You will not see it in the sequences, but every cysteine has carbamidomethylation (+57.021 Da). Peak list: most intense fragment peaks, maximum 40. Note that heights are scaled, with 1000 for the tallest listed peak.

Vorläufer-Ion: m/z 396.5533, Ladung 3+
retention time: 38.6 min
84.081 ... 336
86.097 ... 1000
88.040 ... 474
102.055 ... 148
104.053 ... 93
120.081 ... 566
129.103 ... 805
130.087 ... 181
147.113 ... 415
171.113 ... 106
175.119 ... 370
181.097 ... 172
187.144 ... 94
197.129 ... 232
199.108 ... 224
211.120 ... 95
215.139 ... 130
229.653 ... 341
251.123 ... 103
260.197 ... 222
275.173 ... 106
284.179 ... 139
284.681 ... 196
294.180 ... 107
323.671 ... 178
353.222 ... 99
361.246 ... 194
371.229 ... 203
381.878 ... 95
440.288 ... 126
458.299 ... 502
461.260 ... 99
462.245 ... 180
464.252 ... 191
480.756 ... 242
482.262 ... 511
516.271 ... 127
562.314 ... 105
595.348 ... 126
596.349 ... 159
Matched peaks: y1 +R = 175.119, y7^2 = 480.756, b4 = 462.245, y3-NH3 = 461.260, y4-NH3 = 562.314, b2-NH3 = 211.120, imm. F = 120.081
Peptide matches:
- ARFSFTFRR (confidence 90%)
Formula: C55H82N18O12
Calculated monoisotopic mass: 1186.6360 Da
Mass error: +1.8 ppm
Explained intensity: 17%
Bonds covered: 3 of 8
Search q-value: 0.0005
Observed mass: 1186.638 Da

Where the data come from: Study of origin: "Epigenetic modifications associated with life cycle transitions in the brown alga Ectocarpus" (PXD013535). The biological source of the sample is Ectocarpus siliculosus. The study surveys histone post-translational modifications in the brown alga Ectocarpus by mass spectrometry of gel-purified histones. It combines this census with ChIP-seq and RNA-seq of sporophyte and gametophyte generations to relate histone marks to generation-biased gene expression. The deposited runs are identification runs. The proteins underwent trypsin digestion. These are HCD spectra acquired on Q Exactive HF-X.